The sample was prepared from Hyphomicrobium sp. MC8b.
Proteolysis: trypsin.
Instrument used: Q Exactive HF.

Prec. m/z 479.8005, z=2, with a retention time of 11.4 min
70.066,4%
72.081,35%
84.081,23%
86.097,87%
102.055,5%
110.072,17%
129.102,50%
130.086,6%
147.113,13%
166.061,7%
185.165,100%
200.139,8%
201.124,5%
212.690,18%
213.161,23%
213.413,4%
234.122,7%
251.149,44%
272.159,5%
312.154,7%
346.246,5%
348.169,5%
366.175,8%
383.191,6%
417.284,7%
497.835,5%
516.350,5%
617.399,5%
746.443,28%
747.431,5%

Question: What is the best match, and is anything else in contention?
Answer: LVETVAAKK
Est. probability: 99%

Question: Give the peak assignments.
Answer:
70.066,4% ?
72.081,35% V immonium
84.081,23% K-NH3 immonium
86.097,87% L/I immonium
102.055,5% E immonium
110.072,17% ?
129.102,50% y1-H2O
130.086,6% y1-NH3
147.113,13% y1
166.061,7% ?
185.165,100% a2
200.139,8% int AK
201.124,5% int TV
212.690,18% ?
213.161,23% b2
213.413,4% ?
234.122,7% ?
251.149,44% ?
272.159,5% int TVA
312.154,7% ?
346.246,5% y3
348.169,5% ?
366.175,8% ?
383.191,6% ?
417.284,7% y4
497.835,5% ?
516.350,5% y5
617.399,5% y6
746.443,28% y7
747.431,5% ?

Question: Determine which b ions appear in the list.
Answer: b2.